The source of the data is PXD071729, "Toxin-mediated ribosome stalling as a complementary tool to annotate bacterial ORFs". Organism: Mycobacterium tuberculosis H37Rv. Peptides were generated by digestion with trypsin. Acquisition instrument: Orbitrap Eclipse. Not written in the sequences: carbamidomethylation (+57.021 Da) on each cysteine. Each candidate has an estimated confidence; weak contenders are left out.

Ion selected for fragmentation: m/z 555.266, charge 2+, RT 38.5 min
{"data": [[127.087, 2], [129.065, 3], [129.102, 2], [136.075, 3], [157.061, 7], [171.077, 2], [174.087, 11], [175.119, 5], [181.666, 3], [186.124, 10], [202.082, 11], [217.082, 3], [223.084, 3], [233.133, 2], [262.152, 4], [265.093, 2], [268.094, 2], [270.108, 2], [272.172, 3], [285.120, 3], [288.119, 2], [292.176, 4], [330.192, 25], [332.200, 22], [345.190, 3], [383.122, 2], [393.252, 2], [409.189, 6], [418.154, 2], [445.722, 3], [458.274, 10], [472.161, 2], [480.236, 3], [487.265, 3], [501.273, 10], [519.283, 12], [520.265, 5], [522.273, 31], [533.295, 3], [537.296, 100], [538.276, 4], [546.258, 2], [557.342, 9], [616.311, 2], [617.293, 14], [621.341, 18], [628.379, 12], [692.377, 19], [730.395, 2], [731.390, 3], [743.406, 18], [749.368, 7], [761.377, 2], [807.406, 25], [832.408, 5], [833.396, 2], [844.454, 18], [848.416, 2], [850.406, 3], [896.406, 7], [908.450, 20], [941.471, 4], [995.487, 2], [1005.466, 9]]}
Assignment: NSTDAVLM[+15.9949]SR
Estimated probability: 0.99
Modified residues: oxidation on M8
Elemental formula: C43H76N14O18S
Intensity explained: 44%
Cleavages seen: 9 of 9
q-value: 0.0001
Protein's organism: Mycobacterium tuberculosis
Observed mass: 1108.517 Da
Residues the ladder does not order: none
Peaks accounted for:
522.273: y4
807.406: y7
908.450: y8
692.377: y6
743.406: y7-64
621.341: y5
844.454: y8-64
628.379: y6-64
174.087: a2
202.082: b2
458.274: y4-64
557.342: y5-64
409.189: y3
175.119: y1
262.152: y2
445.722: y8-18(2+)
285.120: b3-18
345.190: y3-64
995.487: y9
270.108: internal TDA-18
418.154: b4
546.258: precursor-18(2+)
288.119: internal TDA